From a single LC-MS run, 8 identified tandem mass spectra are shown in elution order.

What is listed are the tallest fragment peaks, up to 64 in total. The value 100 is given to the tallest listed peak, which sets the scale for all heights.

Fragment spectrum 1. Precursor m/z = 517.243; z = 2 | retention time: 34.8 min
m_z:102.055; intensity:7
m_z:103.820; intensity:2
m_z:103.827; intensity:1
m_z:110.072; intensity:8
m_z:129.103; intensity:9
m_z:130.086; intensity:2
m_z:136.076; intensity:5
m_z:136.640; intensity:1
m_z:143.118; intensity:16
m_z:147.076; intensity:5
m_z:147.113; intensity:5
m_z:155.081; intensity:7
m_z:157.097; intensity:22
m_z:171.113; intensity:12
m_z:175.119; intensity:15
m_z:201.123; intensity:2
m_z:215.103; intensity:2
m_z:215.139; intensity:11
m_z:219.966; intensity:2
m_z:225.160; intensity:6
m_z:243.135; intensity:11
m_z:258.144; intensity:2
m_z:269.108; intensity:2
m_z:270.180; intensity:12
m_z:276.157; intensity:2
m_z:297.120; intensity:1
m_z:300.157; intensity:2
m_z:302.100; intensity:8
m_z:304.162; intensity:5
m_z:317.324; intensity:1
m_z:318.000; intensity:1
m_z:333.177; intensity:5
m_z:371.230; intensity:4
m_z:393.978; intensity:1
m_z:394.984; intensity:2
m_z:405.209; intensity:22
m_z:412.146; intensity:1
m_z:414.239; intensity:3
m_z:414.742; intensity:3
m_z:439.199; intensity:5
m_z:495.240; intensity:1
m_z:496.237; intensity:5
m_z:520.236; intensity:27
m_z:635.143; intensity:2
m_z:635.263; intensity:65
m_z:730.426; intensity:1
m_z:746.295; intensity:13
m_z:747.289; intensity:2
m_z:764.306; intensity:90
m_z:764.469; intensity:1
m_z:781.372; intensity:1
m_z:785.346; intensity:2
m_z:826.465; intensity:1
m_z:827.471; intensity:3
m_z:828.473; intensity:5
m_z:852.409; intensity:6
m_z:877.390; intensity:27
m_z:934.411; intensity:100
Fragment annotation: 175.119 is y1 +R | 304.162 is y2 +E | 405.209 is y3 +T | 520.236 is y4 +D | 635.263 is y5 +D | 764.306 is y6 +E | 877.390 is y7 +L | 439.199 is y7^2 | 934.411 is y8 +G | 157.097 is b2 +VG | 270.180 is b3 +L | 746.295 is y6-H2O | 496.237 is b5-H2O | 129.103 is a2 | 143.118 is internal GL-CO | 171.113 is internal GL | 215.139 is internal LE-CO | 243.135 is internal LE | 300.157 is internal GLE | 102.055 is immonium E
ID: VGLEDDTER
Est. probability: 99%
Share of listed intensity explained: 81%
Bonds covered: 8 of 8
Precursor neutral mass: 1032.471 Da

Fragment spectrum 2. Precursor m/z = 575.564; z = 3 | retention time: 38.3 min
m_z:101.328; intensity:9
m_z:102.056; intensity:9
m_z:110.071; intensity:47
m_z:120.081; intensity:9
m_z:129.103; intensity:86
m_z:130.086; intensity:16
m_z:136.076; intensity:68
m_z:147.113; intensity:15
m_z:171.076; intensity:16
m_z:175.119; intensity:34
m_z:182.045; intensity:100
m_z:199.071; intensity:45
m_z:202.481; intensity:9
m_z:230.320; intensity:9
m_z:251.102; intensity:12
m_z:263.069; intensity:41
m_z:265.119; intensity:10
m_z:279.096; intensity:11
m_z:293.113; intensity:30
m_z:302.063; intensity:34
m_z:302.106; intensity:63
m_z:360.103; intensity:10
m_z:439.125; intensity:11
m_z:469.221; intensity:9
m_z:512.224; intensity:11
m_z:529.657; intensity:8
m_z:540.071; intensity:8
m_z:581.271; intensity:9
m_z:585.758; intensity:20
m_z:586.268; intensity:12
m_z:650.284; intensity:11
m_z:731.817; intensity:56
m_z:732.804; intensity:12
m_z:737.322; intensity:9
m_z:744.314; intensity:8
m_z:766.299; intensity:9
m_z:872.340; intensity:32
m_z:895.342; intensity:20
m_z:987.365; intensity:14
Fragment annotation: 147.113 is y1 +K | 766.299 is y6 | 895.342 is y7 +E | 512.224 is y8^2 +K | 585.758 is y9^2 +F | 650.284 is y10^2 +E | 731.817 is y11^2 +Y | 263.069 is b2 +DM(ox) | 129.103 is y1-H2O | 130.086 is y1-NH3 | 199.071 is b2-CH4SO | 102.056 is immonium E | 120.081 is immonium F | 136.076 is immonium Y
ID: DM(ox)YEFKEDC(cam)NTEK
Est. probability: 99%
Share of listed intensity explained: 44%
Bonds covered: 7 of 12
Precursor neutral mass: 1723.670 Da
Likely co-fragmented peptide: YDC(cam)MQYDR, charge 2, m/z 575.72; its peaks: 175.119 is y1 | 279.096 is b2 | 439.125 is b3 | 581.271 is y4 | 872.340 is y6 | 987.365 is y7

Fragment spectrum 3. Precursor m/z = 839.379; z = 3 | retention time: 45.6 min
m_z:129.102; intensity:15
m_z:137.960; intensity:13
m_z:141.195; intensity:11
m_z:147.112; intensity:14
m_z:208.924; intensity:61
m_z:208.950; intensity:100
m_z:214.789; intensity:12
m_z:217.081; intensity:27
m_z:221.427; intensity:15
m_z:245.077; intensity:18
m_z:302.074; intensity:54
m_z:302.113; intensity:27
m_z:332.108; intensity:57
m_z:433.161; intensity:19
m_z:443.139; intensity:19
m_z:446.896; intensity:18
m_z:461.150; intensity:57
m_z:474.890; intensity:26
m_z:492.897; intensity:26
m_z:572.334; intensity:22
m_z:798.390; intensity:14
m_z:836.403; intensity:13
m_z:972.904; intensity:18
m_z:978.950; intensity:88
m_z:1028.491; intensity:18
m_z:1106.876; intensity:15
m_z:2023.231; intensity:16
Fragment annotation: 147.112 is y1 +K | 572.334 is y5 | 798.390 is y13^2 | 978.950 is y16^2 +MTE | 1028.491 is y17^2 +V | 217.081 is b2 +TD | 332.108 is b3 +D | 461.150 is b4 +E | 129.102 is y1-H2O | 443.139 is b4-H2O | 245.077 is internal DE
ID: TDDEVMTETRHEEENQPLQSK
Est. probability: 90%
Share of listed intensity explained: 44%
Bonds covered: 7 of 20
Precursor neutral mass: 2515.115 Da

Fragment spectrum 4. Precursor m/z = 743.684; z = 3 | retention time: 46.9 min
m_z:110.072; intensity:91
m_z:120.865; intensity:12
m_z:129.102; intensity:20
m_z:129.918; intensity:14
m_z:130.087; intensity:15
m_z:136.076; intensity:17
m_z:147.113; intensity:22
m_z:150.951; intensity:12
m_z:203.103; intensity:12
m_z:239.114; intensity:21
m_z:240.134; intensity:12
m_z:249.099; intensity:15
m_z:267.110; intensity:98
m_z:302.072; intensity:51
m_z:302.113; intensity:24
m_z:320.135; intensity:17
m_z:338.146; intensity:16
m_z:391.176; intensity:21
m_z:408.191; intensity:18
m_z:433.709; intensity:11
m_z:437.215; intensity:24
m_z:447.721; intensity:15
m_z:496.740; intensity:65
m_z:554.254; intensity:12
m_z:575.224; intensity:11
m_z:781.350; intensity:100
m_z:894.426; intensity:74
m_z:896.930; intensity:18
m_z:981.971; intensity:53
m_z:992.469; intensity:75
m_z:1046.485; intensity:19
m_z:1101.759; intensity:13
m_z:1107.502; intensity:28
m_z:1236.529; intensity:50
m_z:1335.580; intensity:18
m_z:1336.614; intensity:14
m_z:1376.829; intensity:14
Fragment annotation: 147.113 is y1 +K | 408.191 is y3 +TC(cam) | 992.469 is y8 | 496.740 is y8^2 | 1107.502 is y9 +D | 554.254 is y9^2 | 1236.529 is y10 +E | 896.930 is y15^2 | 981.971 is y17^2 +AV | 1046.485 is y18^2 +E | 267.110 is b2 +HE | 338.146 is b3 +A | 437.215 is b4 +V | 781.350 is b7 +SEQ | 391.176 is b7^2 | 894.426 is b8 +L | 447.721 is b8^2 | 129.102 is y1-H2O | 130.087 is y1-NH3 | 249.099 is b2-H2O | 320.135 is b3-H2O | 239.114 is a2 | 110.072 is immonium H
ID: HEAVSEQLVEDPTKEETC(cam)K
Est. probability: 99%
Share of listed intensity explained: 79%
Bonds covered: 11 of 18
Precursor neutral mass: 2228.030 Da

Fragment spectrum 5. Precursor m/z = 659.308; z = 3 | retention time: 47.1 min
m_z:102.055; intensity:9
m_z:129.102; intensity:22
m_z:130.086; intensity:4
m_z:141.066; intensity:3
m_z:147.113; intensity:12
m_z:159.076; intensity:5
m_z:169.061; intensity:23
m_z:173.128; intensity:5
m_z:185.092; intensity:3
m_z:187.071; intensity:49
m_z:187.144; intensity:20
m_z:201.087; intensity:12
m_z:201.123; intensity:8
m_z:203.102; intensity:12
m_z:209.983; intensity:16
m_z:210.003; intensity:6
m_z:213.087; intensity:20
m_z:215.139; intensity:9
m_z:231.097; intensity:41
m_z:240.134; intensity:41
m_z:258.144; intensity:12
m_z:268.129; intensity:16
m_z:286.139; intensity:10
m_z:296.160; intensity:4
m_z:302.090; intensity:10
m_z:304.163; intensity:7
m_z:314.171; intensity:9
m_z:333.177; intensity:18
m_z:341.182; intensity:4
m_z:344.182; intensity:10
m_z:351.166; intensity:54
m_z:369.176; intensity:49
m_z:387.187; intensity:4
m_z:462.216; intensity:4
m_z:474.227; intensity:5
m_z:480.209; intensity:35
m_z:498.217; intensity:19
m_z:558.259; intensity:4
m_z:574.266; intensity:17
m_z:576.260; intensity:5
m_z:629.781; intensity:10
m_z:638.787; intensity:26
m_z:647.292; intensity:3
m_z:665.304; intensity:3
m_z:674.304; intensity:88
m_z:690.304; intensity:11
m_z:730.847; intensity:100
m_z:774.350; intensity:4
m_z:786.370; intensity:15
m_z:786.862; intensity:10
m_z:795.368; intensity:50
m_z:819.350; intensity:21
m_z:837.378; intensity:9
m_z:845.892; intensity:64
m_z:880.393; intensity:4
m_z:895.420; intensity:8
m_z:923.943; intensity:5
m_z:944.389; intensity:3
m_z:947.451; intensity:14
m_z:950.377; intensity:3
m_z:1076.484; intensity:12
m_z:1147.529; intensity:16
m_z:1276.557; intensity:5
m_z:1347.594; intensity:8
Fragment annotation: 147.113 is y1 +K | 333.177 is y3 +GE | 462.216 is y4 +E | 576.260 is y5 +N | 690.304 is y6 +N | 819.350 is y7 +E | 947.451 is y8 +K | 474.227 is y8^2 | 1076.484 is y9 +E | 1147.529 is y10 +A | 574.266 is y10^2 | 1276.557 is y11 +E | 638.787 is y11^2 | 1347.594 is y12 +A | 674.304 is y12^2 | 730.847 is y13^2 +I | 795.368 is y14^2 +E | 845.892 is y15^2 +T | 895.420 is y16^2 +V | 923.943 is y17^2 +G | 187.071 is b2 +EG | 286.139 is b3 +V | 387.187 is b4 +T | 129.102 is y1-H2O | 130.086 is y1-NH3 | 629.781 is y11-H2O^2 | 665.304 is y12-H2O^2 | 786.370 is y14-H2O^2 | 786.862 is y14-NH3^2 | 837.378 is y15-NH3^2 | 169.061 is b2-H2O | 268.129 is b3-H2O | 369.176 is b4-H2O | 498.217 is b5-H2O | 102.055 is a1 | 159.076 is a2 | 258.144 is a3 | 173.128 is internal VT-CO | 201.087 is internal AE | 201.123 is internal VT | 203.102 is internal TE-CO | 213.087 is internal TE-H2O | 231.097 is internal TE | 296.160 is internal EIA-H2O | 314.171 is internal EIA | 344.182 is internal TEI
ID: EGVTEIAEAEKENNEGEK
Est. probability: 99%
Share of listed intensity explained: 79%
Bonds covered: 16 of 17
Precursor neutral mass: 1974.902 Da

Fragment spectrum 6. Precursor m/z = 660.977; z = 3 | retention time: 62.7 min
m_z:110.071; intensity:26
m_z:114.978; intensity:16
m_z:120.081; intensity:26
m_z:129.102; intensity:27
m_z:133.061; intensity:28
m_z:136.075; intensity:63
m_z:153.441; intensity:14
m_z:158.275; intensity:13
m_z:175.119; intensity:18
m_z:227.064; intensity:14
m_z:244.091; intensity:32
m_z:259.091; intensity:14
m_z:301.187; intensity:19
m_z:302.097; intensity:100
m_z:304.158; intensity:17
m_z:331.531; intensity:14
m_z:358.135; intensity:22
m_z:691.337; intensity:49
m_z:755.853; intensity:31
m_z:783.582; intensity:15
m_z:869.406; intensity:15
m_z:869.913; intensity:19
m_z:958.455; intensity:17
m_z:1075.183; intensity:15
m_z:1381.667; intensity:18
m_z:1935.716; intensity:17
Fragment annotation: 175.119 is y1 +R | 304.158 is y2 +E | 1381.667 is y11 | 691.337 is y11^2 | 755.853 is y12^2 +E | 869.406 is y14^2 +NL | 244.091 is b2 +DQ | 358.135 is b3 +N | 227.064 is b2-NH3 | 120.081 is immonium F | 869.913 is y14^2 iso1
ID: DQNLESEFTQEKVEER
Est. probability: 90%
Share of listed intensity explained: 40%
Bonds covered: 6 of 15
Precursor neutral mass: 1979.909 Da

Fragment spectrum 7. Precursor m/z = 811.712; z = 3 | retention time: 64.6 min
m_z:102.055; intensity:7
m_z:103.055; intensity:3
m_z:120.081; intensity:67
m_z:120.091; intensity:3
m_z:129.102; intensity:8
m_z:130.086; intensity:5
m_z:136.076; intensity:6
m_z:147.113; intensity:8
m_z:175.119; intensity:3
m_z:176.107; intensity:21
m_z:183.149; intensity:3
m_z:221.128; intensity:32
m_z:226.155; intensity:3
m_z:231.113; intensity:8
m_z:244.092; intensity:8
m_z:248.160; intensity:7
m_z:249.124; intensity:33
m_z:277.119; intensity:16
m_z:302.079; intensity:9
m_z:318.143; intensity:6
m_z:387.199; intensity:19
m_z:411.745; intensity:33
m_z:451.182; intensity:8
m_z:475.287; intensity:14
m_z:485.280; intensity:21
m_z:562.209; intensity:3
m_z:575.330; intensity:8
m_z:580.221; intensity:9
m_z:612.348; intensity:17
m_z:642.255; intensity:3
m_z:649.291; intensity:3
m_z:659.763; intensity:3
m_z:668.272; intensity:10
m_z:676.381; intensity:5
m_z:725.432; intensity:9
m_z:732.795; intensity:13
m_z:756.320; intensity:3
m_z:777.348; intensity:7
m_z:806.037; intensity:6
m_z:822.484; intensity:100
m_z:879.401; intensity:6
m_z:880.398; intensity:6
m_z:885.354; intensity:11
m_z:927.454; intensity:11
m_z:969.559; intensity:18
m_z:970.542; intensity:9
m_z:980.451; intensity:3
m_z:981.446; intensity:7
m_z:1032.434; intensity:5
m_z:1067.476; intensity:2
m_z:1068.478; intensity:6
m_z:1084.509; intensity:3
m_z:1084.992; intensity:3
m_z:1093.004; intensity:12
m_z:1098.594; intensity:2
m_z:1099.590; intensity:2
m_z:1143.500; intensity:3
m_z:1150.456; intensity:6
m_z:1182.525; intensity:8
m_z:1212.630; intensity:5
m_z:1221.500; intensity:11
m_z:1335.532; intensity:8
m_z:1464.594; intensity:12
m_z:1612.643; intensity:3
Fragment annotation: 147.113 is y1 +K | 248.160 is y2 +T | 475.287 is y4 +NL | 612.348 is y5 +H | 725.432 is y6 +I | 822.484 is y7 +P | 411.745 is y7^2 | 969.559 is y8 +F | 485.280 is y8^2 | 1098.594 is y9 +E | 1212.630 is y10 +N | 927.454 is y16^2 | 1093.004 is y19^2 +SDE | 249.124 is b2 +FT | 451.182 is b4 +SD | 580.221 is b5 +E | 1150.456 is b10 | 1221.500 is b11 +A | 1335.532 is b12 +N | 668.272 is b12^2 | 732.795 is b13^2 +E | 129.102 is y1-H2O | 130.086 is y1-NH3 | 231.113 is b2-H2O | 318.143 is b3-H2O | 562.209 is b5-H2O | 659.763 is b12-NH3^2 | 221.128 is a2 | 806.037 is parent-NH3^3 | 226.155 is internal PK | 244.092 is internal NE | 277.119 is internal EF | 575.330 is internal PIHNL | 676.381 is internal PIHNLT | 102.055 is immonium E | 120.081 is immonium F | 1099.590 is y9 iso1
ID: FTSDEPKDDDANEFPIHNLTK
Est. probability: 99%
Share of listed intensity explained: 76%
Bonds covered: 13 of 20
Precursor neutral mass: 2432.114 Da

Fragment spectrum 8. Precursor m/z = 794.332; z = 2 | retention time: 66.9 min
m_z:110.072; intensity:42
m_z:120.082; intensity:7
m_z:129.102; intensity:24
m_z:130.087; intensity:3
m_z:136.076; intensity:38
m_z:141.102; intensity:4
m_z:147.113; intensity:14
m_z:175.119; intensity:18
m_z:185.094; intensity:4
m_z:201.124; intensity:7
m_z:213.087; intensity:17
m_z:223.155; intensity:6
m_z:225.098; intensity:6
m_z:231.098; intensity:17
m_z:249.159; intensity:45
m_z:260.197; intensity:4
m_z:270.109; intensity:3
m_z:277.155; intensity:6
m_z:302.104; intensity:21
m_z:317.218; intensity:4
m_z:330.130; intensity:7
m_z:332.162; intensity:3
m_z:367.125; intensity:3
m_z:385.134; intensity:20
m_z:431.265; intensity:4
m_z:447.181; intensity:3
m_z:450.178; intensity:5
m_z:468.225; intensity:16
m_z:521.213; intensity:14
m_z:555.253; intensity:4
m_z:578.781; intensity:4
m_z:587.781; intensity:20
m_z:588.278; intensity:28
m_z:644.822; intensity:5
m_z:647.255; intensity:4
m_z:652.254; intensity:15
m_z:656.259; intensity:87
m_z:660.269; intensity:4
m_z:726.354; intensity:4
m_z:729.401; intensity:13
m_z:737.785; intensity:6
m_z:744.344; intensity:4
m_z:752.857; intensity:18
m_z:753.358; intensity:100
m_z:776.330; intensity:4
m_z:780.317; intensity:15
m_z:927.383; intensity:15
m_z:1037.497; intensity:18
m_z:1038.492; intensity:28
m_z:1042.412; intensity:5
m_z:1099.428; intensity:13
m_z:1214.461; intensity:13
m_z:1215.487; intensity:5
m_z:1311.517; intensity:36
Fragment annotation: 175.119 is y1 +R | 450.178 is y3 +C(cam)D | 521.213 is y4 +A | 652.254 is y5 +M | 780.317 is y6 +Q | 927.383 is y7 +F | 1042.412 is y8 +D | 1099.428 is y9 +G | 1214.461 is y10 +D | 1311.517 is y11 +P | 656.259 is y11^2 | 737.785 is y12^2 +Y | 277.155 is b2 +LY | 647.255 is y11-H2O^2 | 249.159 is a2 | 185.094 is internal PD-CO | 213.087 is internal PD | 270.109 is internal PDG | 385.134 is internal PDGD | 120.082 is immonium F | 136.076 is immonium Y
ID: LYPDGDFQMAC(cam)DR
Est. probability: 99%
Share of listed intensity explained: 46%
Bonds covered: 11 of 12
Precursor neutral mass: 1586.649 Da

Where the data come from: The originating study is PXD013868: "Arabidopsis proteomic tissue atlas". The sample comes from Arabidopsis thaliana. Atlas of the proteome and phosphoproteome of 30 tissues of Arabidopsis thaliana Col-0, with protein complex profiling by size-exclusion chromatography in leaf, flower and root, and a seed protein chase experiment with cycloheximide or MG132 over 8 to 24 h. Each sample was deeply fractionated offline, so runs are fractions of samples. Conditions of this sample: strain: Columbia-0; genotype: wild type. Protease: trypsin. Run on Q Exactive HF, fragmented with HCD.